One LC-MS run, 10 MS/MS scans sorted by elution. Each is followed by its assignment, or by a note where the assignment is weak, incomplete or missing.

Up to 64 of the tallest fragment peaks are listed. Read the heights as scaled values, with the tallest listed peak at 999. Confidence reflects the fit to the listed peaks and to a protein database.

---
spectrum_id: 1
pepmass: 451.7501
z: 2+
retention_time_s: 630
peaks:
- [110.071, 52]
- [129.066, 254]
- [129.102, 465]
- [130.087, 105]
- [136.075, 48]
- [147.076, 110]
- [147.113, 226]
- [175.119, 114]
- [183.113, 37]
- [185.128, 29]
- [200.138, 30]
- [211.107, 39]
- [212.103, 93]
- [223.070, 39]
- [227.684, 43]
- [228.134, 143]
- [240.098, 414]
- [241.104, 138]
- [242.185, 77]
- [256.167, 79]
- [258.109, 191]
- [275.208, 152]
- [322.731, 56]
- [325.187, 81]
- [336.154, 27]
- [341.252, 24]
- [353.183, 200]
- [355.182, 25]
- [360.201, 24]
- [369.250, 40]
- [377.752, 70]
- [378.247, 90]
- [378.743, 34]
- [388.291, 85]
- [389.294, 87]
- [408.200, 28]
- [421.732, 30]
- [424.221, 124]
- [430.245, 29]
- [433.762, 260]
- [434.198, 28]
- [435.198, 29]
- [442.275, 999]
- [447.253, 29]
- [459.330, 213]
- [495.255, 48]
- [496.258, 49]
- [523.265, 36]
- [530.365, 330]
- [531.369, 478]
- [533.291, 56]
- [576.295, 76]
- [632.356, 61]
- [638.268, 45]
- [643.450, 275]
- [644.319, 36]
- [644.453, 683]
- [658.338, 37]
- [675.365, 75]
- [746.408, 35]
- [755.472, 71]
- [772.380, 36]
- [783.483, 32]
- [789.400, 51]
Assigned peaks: no ion series assigned
Top candidate: no confident match

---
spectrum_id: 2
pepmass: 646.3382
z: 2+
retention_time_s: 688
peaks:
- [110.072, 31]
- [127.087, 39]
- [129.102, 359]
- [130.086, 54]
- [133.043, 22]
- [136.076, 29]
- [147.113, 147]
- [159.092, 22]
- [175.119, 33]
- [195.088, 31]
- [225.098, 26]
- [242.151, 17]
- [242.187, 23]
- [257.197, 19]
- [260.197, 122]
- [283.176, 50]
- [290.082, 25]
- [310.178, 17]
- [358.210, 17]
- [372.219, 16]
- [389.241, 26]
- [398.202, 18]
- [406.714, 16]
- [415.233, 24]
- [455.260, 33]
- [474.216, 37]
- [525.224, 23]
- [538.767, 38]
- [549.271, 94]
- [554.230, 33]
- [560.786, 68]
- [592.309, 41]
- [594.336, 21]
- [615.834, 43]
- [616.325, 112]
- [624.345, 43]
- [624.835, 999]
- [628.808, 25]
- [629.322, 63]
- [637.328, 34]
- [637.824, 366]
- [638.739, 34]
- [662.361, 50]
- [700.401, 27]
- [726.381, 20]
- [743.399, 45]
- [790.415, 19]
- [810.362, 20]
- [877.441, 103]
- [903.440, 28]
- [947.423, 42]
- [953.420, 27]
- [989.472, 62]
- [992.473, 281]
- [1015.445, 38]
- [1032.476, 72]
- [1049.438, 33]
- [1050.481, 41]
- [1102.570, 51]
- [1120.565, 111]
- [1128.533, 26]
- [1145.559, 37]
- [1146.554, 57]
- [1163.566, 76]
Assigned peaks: 147.11 (y1), 260.20 (y2), 389.24 (y3), 549.27 (y4), 662.36 (y5), 790.42 (y6), 877.44 (y7), 992.47 (y8), 1120.57 (y9), 560.79 (y9(2+)), 415.23 (b3), 743.40 (b6), 903.44 (b7), 1032.48 (b8), 1145.56 (b9), 129.10 (y1-H2O), 130.09 (y1-NH3), 242.19 (y2-H2O), 372.22 (y3-NH3), 1102.57 (y9-H2O), 283.18 (b2-NH3), 398.20 (b3-NH3), 726.38 (b6-NH3), 1015.45 (b8-NH3), 1128.53 (b9-NH3), 637.33 (precursor-H2O(2+)), 637.82 (precursor-NH3(2+)), 242.15 (int. QI), 290.08 (int. C[Carbamidomethyl]E), 133.04 (immonium C(cam))
Top candidate: K[Carbamyl]KDSQIC[Carbamidomethyl]ELK (prob. 60%); else [Carbamyl]-KKDSQIC[Carbamidomethyl]ELK (prob. 20%); else KK[Carbamyl]DSQIC[Carbamidomethyl]ELK (prob. 5%)

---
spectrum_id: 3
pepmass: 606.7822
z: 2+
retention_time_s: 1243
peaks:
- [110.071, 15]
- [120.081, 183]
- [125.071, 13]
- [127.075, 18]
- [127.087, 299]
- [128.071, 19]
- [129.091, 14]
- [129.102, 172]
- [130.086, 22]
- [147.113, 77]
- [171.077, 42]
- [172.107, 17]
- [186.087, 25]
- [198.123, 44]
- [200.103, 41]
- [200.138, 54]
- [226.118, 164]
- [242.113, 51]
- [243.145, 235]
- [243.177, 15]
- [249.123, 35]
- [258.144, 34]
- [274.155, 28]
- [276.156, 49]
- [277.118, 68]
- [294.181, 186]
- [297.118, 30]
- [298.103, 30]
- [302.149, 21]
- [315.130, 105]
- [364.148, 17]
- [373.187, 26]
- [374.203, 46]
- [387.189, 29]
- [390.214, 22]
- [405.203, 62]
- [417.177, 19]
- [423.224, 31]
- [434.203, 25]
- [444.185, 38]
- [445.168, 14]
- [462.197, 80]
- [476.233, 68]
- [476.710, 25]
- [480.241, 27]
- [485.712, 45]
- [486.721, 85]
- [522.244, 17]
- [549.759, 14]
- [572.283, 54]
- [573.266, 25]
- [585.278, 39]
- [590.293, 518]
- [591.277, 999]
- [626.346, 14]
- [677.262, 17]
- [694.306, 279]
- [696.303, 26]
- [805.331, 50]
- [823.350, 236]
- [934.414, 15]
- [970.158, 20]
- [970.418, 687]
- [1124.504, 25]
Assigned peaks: 147.11 (y1), 276.16 (y2), 476.23 (y4), 694.31 (y6), 823.35 (y7), 970.42 (y8), 485.71 (y8(2+)), 243.15 (b2), 390.21 (b3), 129.10 (y1-H2O), 130.09 (y1-NH3), 258.14 (y2-H2O), 387.19 (y3-H2O), 805.33 (y7-H2O), 476.71 (y8-H2O(2+)), 226.12 (b2-NH3), 373.19 (b3-NH3), 364.15 (int. FES), 120.08 (immonium F)
Top candidate: AK[Carbamyl]FESMAEEK (prob. 85%)
Molecular formula: C51H81N13O19S | Share of listed intensity explained: 42% | Stretches of unproven order: A1-K2, S5-M6, A7-E8

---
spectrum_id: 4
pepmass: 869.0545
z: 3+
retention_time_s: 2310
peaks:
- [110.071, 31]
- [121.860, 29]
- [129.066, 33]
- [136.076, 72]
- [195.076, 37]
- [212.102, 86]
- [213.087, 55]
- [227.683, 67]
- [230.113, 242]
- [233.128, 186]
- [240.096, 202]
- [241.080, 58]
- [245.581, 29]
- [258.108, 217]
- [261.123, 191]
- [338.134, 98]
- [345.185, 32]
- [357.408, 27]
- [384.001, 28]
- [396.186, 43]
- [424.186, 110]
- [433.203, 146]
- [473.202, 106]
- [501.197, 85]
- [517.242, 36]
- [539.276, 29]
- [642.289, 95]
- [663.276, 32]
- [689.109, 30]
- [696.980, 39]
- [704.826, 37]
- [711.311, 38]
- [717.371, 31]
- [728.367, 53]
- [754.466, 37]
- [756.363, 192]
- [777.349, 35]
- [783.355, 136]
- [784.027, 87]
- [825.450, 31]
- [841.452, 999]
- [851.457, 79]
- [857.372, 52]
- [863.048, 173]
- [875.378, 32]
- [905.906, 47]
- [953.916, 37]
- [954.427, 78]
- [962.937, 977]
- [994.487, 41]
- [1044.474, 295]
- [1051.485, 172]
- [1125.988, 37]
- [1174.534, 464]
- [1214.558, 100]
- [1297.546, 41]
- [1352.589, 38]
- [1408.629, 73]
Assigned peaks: 433.20 (y4), 717.37 (y6), 994.49 (y8), 1051.49 (y9), 1214.56 (y10), 1408.63 (y12), 704.83 (y12(2+)), 962.94 (y16(2+)), 1044.47 (y17(2+)), 1125.99 (y18(2+)), 1174.53 (y19(2+)), 783.36 (y19(3+)), 258.11 (b2), 905.91 (y15-NH3(2+)), 954.43 (y16-NH3(2+)), 240.10 (b2-H2O), 241.08 (b2-NH3), 338.13 (b3-NH3), 501.20 (b4-NH3), 663.28 (b5-H2O), 230.11 (a2), 863.05 (precursor-H2O(3+)), 233.13 (int. PY-CO), 261.12 (int. PY), 424.19 (int. PYY), 517.24 (int. YPQQ), 110.07 (immonium H), 136.08 (immonium Y)
Top candidate: QEPYYPQQYGHYGYNQRPPYG (prob. 99%)
Molecular formula: C121H157N31O35 | Share of listed intensity explained: 63% | Stretches of unproven order: Q1-E2, P6-Y9, G10-H11, Y14-N15, Q16-R17, P18-G21

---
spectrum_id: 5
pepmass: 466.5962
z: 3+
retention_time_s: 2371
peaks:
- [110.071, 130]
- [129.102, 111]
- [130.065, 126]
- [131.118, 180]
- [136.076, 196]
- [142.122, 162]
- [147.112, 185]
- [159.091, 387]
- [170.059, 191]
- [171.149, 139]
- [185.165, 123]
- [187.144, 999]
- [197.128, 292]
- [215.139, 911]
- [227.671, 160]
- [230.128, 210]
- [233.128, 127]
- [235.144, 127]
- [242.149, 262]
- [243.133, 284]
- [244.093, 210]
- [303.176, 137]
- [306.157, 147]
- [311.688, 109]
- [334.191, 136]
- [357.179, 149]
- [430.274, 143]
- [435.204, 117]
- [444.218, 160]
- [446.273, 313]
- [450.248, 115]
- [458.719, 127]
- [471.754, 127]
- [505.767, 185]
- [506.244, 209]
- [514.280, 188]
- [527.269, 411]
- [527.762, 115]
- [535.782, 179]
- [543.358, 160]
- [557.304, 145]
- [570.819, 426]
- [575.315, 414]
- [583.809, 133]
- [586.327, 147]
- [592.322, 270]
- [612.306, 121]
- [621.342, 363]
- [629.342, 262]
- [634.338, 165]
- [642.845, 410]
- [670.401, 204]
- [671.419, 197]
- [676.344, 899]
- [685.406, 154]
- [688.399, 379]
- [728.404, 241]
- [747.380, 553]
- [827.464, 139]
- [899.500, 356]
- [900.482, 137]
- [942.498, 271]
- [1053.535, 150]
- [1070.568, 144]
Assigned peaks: 147.11 (y1), 629.34 (y5), 728.40 (y6), 827.46 (y7), 942.50 (y8), 471.75 (y8(2+)), 1070.57 (y9), 535.78 (y9(2+)), 592.32 (y10(2+)), 642.85 (y11(2+)), 215.14 (b2), 129.10 (y1-H2O), 612.31 (y5-NH3), 1053.54 (y9-NH3), 527.27 (y9-NH3(2+)), 583.81 (y10-NH3(2+)), 634.34 (y11-NH3(2+)), 197.13 (b2-H2O), 187.14 (a2), 357.18 (int. LQD), 110.07 (immonium H)
Top candidate: ITLQDVVSHSK[Carbamyl]K (prob. 90%)
Molecular formula: C60H104N18O20 | Share of listed intensity explained: 38% | Stretches of unproven order: S8-K11

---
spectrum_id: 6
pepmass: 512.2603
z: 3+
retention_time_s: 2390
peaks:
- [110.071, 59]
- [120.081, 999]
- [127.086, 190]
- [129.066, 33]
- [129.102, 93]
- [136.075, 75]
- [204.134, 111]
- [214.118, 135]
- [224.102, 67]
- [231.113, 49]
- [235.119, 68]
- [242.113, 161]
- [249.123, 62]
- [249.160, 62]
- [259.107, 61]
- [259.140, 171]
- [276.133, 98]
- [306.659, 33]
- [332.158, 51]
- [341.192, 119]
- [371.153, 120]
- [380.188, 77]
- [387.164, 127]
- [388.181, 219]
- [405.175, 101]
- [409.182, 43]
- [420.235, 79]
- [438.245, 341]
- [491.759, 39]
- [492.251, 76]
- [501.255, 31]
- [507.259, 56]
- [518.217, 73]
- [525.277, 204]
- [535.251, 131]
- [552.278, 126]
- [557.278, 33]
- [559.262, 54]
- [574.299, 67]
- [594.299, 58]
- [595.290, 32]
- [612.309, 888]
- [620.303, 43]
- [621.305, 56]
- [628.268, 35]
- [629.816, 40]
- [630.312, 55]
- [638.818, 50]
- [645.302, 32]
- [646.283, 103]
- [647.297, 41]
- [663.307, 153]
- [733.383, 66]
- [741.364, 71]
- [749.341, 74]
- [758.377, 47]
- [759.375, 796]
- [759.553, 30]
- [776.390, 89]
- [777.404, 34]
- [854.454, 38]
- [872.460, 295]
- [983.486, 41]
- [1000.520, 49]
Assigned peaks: 204.13 (y2), 341.19 (y3), 438.25 (y4), 525.28 (y5), 612.31 (y6), 306.66 (y6(2+)), 759.38 (y7), 380.19 (y7(2+)), 872.46 (y8), 1000.52 (y9), 574.30 (y10(2+)), 638.82 (y11(2+)), 259.14 (b2), 388.18 (b3), 535.25 (b4), 663.31 (b5), 332.16 (b5(2+)), 776.39 (b6), 129.10 (y1-H2O), 420.24 (y4-H2O), 594.30 (y6-H2O), 741.36 (y7-H2O), 854.45 (y8-H2O), 983.49 (y9-NH3), 491.76 (y9-H2O(2+)), 492.25 (y9-NH3(2+)), 629.82 (y11-H2O(2+)), 242.11 (b2-NH3), 371.15 (b3-NH3), 645.30 (b5-H2O), 646.28 (b5-NH3), 758.38 (b6-H2O), 507.26 (a4), 235.12 (int. PH), 276.13 (int. FQ), 387.16 (int. EFQ-H2O), 405.18 (int. EFQ), 409.18 (int. SSPH), 110.07 (immonium H), 120.08 (immonium F), 630.31 (y11-H2O(2+) iso1)
Top candidate: [Carbamyl]-SKEFQLFSSPHGK (prob. 80%); else SK[Carbamyl]EFQLFSSPHGK (prob. 5%)

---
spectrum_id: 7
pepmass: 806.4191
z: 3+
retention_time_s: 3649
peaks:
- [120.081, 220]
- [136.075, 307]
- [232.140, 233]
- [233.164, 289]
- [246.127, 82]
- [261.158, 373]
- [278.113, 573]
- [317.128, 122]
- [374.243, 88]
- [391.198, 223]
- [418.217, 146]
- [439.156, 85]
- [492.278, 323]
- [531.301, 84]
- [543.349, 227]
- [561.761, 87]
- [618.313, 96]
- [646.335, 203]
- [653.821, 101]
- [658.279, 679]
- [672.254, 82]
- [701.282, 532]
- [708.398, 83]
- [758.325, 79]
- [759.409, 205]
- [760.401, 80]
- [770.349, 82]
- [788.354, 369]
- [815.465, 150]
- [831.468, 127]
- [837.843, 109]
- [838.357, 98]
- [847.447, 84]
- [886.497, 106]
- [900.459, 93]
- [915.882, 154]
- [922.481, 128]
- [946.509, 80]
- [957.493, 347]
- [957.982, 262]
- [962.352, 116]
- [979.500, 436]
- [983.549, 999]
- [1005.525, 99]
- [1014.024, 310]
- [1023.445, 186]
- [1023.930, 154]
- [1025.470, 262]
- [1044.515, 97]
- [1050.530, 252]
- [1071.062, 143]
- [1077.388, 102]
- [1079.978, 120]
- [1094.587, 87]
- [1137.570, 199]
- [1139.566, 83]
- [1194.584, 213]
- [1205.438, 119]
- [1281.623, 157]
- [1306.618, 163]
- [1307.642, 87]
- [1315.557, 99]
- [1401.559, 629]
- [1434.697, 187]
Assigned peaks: 543.35 (y5), 815.47 (y8), 886.50 (y9), 983.55 (y10), 492.28 (y10(2+)), 900.46 (y17(2+)), 957.49 (y18(2+)), 1014.02 (y19(2+)), 278.11 (b2), 391.20 (b3), 618.31 (b5), 1025.47 (b8), 1306.62 (b11), 1434.70 (b12), 1094.59 (y11-NH3), 1005.53 (y19-NH3(2+)), 136.08 (immonium Y)
Top candidate: YNILNQEQPLAQPASGQPVSLK + a sodium ion in place of a proton (+21.982 Da) (site open) (prob. 40%)

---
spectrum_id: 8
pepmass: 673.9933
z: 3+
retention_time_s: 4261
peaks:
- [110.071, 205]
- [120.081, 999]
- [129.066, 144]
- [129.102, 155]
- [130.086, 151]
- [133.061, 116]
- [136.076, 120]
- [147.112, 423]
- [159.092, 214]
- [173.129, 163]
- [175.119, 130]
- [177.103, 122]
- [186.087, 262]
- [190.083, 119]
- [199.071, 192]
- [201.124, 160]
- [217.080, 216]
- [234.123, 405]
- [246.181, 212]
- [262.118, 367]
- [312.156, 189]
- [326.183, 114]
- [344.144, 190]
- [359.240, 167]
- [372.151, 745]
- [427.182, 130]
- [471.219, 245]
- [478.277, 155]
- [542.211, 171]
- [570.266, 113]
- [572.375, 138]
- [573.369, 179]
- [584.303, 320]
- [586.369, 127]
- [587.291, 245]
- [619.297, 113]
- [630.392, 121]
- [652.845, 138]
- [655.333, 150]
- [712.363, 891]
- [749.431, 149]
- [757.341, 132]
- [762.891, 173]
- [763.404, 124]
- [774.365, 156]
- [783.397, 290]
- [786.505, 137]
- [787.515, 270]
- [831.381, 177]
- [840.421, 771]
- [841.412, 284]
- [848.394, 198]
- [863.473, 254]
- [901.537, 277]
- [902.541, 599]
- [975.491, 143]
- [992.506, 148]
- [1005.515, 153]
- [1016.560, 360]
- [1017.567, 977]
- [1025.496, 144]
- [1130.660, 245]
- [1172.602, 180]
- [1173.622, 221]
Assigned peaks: 372.15 (y3), 471.22 (y4), 584.30 (y5), 655.33 (y6), 712.36 (y7), 783.40 (y8), 840.42 (y9), 1025.50 (y11), 262.12 (b2), 587.29 (b5), 848.39 (b8), 619.30 (b12(2+)), 217.08 (y2-H2O), 570.27 (b5-NH3), 774.37 (b7-NH3), 831.38 (b8-NH3), 234.12 (a2), 129.07 (int. GA), 186.09 (int. GQ), 326.18 (int. GPK[Carbamyl]), 110.07 (immonium H), 120.08 (immonium F)
Top candidate: NFGPK[Carbamyl]GFGFGQGAGALVHSE (prob. 90%)
Molecular formula: C91H130N26O27 | Share of listed intensity explained: 45% | Stretches of unproven order: N1-F2, G3-K5, G6-G8, G10-Q11, H18-E20

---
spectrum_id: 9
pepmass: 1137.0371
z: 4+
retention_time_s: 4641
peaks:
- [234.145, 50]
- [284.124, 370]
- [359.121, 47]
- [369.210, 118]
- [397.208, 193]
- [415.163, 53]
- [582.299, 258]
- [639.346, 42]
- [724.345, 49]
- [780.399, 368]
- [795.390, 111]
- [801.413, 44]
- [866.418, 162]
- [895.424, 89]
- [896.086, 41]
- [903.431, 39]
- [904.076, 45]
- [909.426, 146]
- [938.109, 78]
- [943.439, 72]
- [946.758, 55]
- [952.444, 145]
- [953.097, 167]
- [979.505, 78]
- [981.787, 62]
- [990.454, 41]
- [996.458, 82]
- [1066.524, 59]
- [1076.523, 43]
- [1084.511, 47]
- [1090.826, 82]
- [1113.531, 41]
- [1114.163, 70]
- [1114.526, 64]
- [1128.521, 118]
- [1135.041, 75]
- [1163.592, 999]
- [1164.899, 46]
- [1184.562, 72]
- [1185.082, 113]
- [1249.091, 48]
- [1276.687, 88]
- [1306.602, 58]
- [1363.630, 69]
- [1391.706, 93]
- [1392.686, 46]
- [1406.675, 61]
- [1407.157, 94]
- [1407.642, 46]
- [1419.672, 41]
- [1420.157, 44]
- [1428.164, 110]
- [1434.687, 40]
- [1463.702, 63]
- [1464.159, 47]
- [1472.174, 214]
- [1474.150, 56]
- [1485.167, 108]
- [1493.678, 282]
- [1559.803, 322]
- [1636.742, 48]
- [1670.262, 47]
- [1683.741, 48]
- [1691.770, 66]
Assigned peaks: 234.15 (y2), 724.35 (y6), 795.39 (y7), 866.42 (y8), 979.51 (y9), 1066.52 (y10), 1163.59 (y11), 582.30 (y11(2+)), 1276.69 (y12), 1391.71 (y13), 1559.80 (y15), 780.40 (y15(2+)), 1135.04 (b18(2+)), 1184.56 (b19(2+)), 1249.09 (b20(2+)), 1363.63 (b22(2+)), 909.43 (b22(3+)), 1428.16 (b23(2+)), 952.44 (b23(3+)), 1493.68 (b24(2+)), 1691.77 (b28(2+)), 397.21 (b3-NH3), 1485.17 (b24-NH3(2+)), 284.12 (int. PAD), 359.12 (int. END), 369.21 (int. PSLA), 415.16 (int. MPAD)
Top candidate: LK[Carbamyl]EC[Carbamidomethyl]C[Carbamidomethyl]EKPLLEKSHC[Carbamidomethyl]IAEVENDEMPADLPSLAADFVESK (prob. 20%); else LKEC[Carbamidomethyl]C[Carbamidomethyl]EKPLLEK[Carbamyl]SHC[Carbamidomethyl]IAEVENDEMPADLPSLAADFVESK (prob. 10%)

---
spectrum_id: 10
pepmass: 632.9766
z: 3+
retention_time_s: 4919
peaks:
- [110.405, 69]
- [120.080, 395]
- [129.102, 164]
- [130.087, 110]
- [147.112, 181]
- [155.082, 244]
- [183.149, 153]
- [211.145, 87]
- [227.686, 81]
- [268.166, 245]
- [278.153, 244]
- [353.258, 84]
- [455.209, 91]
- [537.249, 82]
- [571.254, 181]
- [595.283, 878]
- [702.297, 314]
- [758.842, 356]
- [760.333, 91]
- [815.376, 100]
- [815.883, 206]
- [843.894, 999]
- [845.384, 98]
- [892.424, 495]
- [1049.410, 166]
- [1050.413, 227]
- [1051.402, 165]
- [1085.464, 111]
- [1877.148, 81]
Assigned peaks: 147.11 (y1), 278.15 (y2), 1085.46 (y9), 702.30 (y12(2+)), 758.84 (y13(2+)), 815.38 (y14(2+)), 843.89 (y15(2+)), 892.42 (y16(2+)), 595.28 (y16(3+)), 211.15 (b2), 268.17 (b3), 129.10 (y1-H2O), 130.09 (y1-NH3), 183.15 (a2), 155.08 (int. PG), 120.08 (immonium F)
Top candidate: LPGLLGNFPGPFEEEMK with a sodium ion in place of a proton (+21.982 Da) (unlocalised) (prob. 90%)

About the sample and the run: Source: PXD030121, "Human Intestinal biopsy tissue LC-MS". The sample analysed here came from Homo sapiens. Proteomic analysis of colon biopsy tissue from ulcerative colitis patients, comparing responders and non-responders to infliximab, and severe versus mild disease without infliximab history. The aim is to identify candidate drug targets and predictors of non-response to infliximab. Conditions of this sample: material: colon biopsy tissue; clinical group: severe ulcerative colitis; treatment: none (no infliximab history). Proteins were cut into peptides with trypsin. Run on Orbitrap Exploris 480, fragmented with HCD.